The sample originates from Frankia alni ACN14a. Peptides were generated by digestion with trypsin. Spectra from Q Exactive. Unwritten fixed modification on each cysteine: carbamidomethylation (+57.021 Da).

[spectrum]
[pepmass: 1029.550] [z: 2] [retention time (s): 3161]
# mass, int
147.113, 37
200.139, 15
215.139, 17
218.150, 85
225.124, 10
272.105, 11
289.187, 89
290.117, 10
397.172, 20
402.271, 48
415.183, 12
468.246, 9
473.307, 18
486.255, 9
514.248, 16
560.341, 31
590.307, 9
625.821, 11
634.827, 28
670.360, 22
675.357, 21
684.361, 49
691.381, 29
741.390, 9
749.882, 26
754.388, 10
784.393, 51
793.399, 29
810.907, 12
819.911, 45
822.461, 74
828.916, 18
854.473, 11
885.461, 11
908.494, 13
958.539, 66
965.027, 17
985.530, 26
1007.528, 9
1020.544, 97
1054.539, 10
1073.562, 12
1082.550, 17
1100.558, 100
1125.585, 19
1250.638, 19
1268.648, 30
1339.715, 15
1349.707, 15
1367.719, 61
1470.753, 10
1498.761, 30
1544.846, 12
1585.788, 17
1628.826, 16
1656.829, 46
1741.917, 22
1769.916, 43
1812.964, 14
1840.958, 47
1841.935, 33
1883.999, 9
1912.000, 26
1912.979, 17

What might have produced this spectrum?
ELGDVTTLRDPAVMSALAAK (near certain)

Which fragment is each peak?
147.113 (y1) | 200.139 (y2-H2O) | 215.139 (a2) | 218.150 (y2) | 225.124 (b2-H2O) | 272.105 (internal MSA-H2O) | 289.187 (y3) | 290.117 (internal MSA) | 397.172 (b4-H2O) | 402.271 (y4) | 415.183 (b4) | 473.307 (y5) | 486.255 (a5) | 514.248 (b5) | 560.341 (y6) | 590.307 (b11-H2O++) | 625.821 (b12-H2O++) | 634.827 (b12++) | 675.357 (b13-H2O++) | 684.361 (b13++) | 691.381 (y7) | 749.882 (b14++) | 784.393 (b15-H2O++) | 793.399 (b15++) | 819.911 (b16-H2O++) | 822.461 (y16++) | 828.916 (b16++) | 885.461 (b17++) | 958.539 (y10) | 965.027 (y19++) | 985.530 (b9) | 1020.544 (precursor-H2O++) | 1073.562 (y11) | 1082.550 (b10-H2O) | 1100.558 (b10) | 1250.638 (b12-H2O) | 1268.648 (b12) | 1339.715 (a13) | 1349.707 (b13-H2O) | 1367.719 (b13) | 1470.753 (a14) | 1498.761 (b14) | 1544.846 (y15) | 1585.788 (b15) | 1628.826 (a16) | 1656.829 (b16) | 1741.917 (y17-NH3) | 1769.916 (b17) | 1812.964 (a18) | 1840.958 (b18) | 1883.999 (a19) | 1912.000 (b19)

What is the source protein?
Acetate--CoA ligase (acs, Q0RDF8), residues 665 to 684.

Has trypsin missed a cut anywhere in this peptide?
Cleavage did not occur after R9; the total is 1.

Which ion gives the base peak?
It is b10 at m/z 1100.558: the first 10 residues (ELGDVTTLRD), charge 1+.

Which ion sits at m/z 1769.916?
m/z 1769.916, ion b17, the first 17 residues (ELGDVTTLRDPAVMSAL), charge 1+.